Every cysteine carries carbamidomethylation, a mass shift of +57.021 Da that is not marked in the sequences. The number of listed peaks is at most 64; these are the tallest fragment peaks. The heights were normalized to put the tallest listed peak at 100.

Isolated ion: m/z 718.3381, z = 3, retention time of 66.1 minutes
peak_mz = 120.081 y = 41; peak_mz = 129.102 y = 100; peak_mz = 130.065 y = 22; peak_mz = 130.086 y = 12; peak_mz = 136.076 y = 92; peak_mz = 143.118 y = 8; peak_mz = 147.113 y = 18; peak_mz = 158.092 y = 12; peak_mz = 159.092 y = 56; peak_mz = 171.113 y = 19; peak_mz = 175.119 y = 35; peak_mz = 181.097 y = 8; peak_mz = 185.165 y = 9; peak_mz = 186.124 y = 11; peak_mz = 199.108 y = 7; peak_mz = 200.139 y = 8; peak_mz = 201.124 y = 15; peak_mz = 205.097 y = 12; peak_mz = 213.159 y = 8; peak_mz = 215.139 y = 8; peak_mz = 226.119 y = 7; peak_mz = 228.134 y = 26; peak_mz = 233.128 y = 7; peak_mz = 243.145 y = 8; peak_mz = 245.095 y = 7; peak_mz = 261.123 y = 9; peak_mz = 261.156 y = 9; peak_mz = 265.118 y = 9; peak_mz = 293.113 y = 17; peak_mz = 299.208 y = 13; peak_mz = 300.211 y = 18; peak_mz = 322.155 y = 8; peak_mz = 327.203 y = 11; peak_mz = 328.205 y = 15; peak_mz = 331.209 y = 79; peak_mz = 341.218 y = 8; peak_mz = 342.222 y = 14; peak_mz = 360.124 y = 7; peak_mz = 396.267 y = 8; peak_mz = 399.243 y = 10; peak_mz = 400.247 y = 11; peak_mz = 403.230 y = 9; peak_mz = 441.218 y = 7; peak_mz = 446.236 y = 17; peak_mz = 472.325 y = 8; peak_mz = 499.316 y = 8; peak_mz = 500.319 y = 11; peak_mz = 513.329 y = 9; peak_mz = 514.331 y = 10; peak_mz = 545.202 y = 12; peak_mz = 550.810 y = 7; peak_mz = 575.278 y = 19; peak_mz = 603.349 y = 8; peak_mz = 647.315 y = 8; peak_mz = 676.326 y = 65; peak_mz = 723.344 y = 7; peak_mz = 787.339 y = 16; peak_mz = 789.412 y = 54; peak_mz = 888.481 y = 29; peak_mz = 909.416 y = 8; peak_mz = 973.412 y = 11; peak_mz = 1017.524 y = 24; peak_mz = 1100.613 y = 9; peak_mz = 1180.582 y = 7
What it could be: {"GGKPM[Oxidation]DGQWYEVITEDGVR": 0.99}
Mods: oxidation on M5; Elemental formula: C93H141N25O32S; Precursor mass error: +1.4 ppm; Explained intensity: 54%; Organism: Treponema denticola; Precursor neutral mass: 2151.992 Da; Order taken from the database: G1-K3, P4-Q8, G17-V18
Ions assigned:
peak_mz = 120.081 y = 41 ion = none; peak_mz = 129.102 y = 100 ion = none; peak_mz = 130.065 y = 22 ion = none; peak_mz = 130.086 y = 12 ion = none; peak_mz = 136.076 y = 92 ion = Y immonium; peak_mz = 143.118 y = 8 ion = none; peak_mz = 147.113 y = 18 ion = none; peak_mz = 158.092 y = 12 ion = y1-NH3; peak_mz = 159.092 y = 56 ion = W immonium; peak_mz = 171.113 y = 19 ion = none; peak_mz = 175.119 y = 35 ion = y1; peak_mz = 181.097 y = 8 ion = none; peak_mz = 185.165 y = 9 ion = internal VI-CO; peak_mz = 186.124 y = 11 ion = internal GK; peak_mz = 199.108 y = 7 ion = none; peak_mz = 200.139 y = 8 ion = none; peak_mz = 201.124 y = 15 ion = none; peak_mz = 205.097 y = 12 ion = none; peak_mz = 213.159 y = 8 ion = internal VI; peak_mz = 215.139 y = 8 ion = internal IT; peak_mz = 226.119 y = 7 ion = b3-NH3; peak_mz = 228.134 y = 26 ion = none; peak_mz = 233.128 y = 7 ion = none; peak_mz = 243.145 y = 8 ion = b3; peak_mz = 245.095 y = 7 ion = internal PM[Oxidation]; peak_mz = 261.123 y = 9 ion = none; peak_mz = 261.156 y = 9 ion = none; peak_mz = 265.118 y = 9 ion = internal YE-CO; peak_mz = 293.113 y = 17 ion = internal YE; peak_mz = 299.208 y = 13 ion = none; peak_mz = 300.211 y = 18 ion = none; peak_mz = 322.155 y = 8 ion = none; peak_mz = 327.203 y = 11 ion = none; peak_mz = 328.205 y = 15 ion = none; peak_mz = 331.209 y = 79 ion = y3; peak_mz = 341.218 y = 8 ion = none; peak_mz = 342.222 y = 14 ion = none; peak_mz = 360.124 y = 7 ion = internal PM[Oxidation]D; peak_mz = 396.267 y = 8 ion = none; peak_mz = 399.243 y = 10 ion = none; peak_mz = 400.247 y = 11 ion = none; peak_mz = 403.230 y = 9 ion = none; peak_mz = 441.218 y = 7 ion = none; peak_mz = 446.236 y = 17 ion = y4; peak_mz = 472.325 y = 8 ion = none; peak_mz = 499.316 y = 8 ion = none; peak_mz = 500.319 y = 11 ion = none; peak_mz = 513.329 y = 9 ion = none; peak_mz = 514.331 y = 10 ion = none; peak_mz = 545.202 y = 12 ion = internal PM[Oxidation]DGQ; peak_mz = 550.810 y = 7 ion = none; peak_mz = 575.278 y = 19 ion = y5; peak_mz = 603.349 y = 8 ion = none; peak_mz = 647.315 y = 8 ion = none; peak_mz = 676.326 y = 65 ion = y6; peak_mz = 723.344 y = 7 ion = b8-CH4SO; peak_mz = 787.339 y = 16 ion = b8; peak_mz = 789.412 y = 54 ion = y7; peak_mz = 888.481 y = 29 ion = y8; peak_mz = 909.416 y = 8 ion = b9-CH4SO; peak_mz = 973.412 y = 11 ion = b9; peak_mz = 1017.524 y = 24 ion = y9; peak_mz = 1100.613 y = 9 ion = none; peak_mz = 1180.582 y = 7 ion = y10

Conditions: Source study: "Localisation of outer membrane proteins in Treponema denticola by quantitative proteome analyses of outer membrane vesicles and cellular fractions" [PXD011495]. In terms of species, the sample is from Treponema denticola ATCC 35405. Experimental condition: strain: ATCC 35405. Digested with trypsin. The data come from Q Exactive.